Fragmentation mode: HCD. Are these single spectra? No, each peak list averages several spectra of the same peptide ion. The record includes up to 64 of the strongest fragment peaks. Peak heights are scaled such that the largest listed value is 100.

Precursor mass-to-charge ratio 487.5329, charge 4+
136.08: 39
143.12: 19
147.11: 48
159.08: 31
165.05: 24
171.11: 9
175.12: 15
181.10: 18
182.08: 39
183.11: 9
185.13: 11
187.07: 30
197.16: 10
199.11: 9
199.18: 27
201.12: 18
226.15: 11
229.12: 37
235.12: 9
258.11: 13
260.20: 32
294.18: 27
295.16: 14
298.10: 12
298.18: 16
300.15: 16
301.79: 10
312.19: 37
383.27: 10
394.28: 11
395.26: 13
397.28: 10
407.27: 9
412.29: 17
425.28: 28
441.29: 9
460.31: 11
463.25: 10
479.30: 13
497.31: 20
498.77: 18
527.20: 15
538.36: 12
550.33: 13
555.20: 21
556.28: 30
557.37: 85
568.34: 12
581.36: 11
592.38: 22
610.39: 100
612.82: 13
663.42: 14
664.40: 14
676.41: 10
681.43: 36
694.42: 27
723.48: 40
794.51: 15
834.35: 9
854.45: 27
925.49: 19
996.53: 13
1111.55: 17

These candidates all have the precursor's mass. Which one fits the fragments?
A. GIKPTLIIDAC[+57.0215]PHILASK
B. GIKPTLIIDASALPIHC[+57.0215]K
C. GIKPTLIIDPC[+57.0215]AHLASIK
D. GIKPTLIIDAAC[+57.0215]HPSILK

Chosen: D (GIKPTLIIDAAC[+57.0215]HPSILK). Looking at matched b and y ions, we get 12 for A, 12 for B, 11 for C and 17 for D.

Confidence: very high
Peak labels: 147.11 y1, 260.20 y2, 460.31 y4, 557.37 y5, 694.42 y6, 854.45 y7, 925.49 y8, 463.25 y8(2+), 996.53 y9, 498.77 y9(2+), 1111.55 y10, 556.28 y10(2+), 612.82 y11(2+), 171.11 b2, 497.31 b5, 610.39 b6, 723.48 b7, 676.41 y6-H2O, 479.30 b5-H2O, 592.38 b6-H2O, 143.12 a2, 159.08 int DA-CO, 181.10 int PT-H2O, 183.11 int SI-H2O, 187.07 int DA, 199.11 int PT, 201.12 int SI, 226.15 int KP, 229.12 int ID, 235.12 int HP, 258.11 int DAA, 294.18 int PTL-H2O, 298.10 int C[+57.0215]H, 298.18 int PSI, 300.15 int IDA, 312.19 int PTL, 425.28 int PTLI, 538.36 int PTLII